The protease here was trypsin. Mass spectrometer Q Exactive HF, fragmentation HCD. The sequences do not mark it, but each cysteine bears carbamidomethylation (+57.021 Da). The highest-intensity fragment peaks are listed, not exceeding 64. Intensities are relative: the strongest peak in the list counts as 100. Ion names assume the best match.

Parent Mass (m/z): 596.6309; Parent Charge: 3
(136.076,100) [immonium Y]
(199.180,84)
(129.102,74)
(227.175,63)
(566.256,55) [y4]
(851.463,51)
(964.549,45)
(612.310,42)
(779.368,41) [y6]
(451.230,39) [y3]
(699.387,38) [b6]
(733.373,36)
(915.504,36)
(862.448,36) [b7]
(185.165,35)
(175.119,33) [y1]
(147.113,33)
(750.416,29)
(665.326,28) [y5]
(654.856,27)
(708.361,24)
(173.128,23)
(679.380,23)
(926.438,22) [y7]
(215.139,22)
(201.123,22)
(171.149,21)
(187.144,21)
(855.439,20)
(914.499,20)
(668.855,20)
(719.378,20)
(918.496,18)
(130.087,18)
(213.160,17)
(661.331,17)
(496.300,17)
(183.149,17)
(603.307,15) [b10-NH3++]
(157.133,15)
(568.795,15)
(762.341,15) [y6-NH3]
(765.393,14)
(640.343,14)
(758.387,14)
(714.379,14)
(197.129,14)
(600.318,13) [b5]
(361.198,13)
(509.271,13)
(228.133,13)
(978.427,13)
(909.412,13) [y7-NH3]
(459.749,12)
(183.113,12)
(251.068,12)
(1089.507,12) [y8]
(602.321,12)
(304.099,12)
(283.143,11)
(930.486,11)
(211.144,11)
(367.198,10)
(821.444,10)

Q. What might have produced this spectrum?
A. {"KPLCTVYFNVDFER": "99%"}

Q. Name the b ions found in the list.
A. b5, b6 and b7.

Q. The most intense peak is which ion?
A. The ion observed at m/z 136.076 is immonium Y. It represents the immonium ion of tyrosine.

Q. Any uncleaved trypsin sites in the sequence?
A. Count: 0.